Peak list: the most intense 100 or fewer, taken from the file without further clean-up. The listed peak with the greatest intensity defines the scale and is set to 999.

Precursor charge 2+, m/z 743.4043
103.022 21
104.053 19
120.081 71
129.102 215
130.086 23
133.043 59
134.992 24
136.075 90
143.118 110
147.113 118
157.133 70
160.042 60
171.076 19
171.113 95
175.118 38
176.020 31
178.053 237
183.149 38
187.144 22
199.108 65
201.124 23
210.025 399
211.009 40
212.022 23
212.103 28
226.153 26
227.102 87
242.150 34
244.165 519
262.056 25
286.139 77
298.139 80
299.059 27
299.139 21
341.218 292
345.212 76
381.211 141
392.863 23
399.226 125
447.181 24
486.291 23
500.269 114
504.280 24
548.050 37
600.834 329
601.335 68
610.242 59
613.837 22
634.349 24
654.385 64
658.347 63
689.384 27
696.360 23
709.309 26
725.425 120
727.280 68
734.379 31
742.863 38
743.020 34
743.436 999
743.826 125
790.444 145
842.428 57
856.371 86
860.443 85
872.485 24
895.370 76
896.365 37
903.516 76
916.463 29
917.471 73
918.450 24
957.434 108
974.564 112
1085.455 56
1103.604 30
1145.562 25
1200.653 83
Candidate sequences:
1) GLDPEALTGKYPPK: 99%
Chemical formula: C68H108N16O21
Monoisotopic mass: 1484.7875 Da
Error: +4.4 ppm
Bond coverage: 9 of 13
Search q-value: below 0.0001
Stretches of unproven order: G1-L2, A6-L7, T8-K10
Peak labels:
ion	m/z
y1 +K	147.113
y2 +P	244.165
y3 +P	341.218
y4 +Y	504.280
y7 +TGK	790.444
y9 +AL	974.564
y10 +E	1103.604
y11 +P	1200.653
y11++	600.834
y12++ +D	658.347
b2 +GL	171.113
b3 +D	286.139
b7	696.360
y1-H2O	129.102
y1-NH3	130.086
y2-H2O	226.153
a2	143.118
int. PEA	298.139
Y immonium	136.075
y11++ iso1	601.335

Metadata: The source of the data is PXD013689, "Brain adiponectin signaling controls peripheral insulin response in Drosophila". The biological source of the sample is Drosophila melanogaster. Conditions of this sample: material: whole larvae lysate; extract: anti-Myc immunoprecipitation. The proteins were cleaved with trypsin. Spectra were acquired on Q Exactive.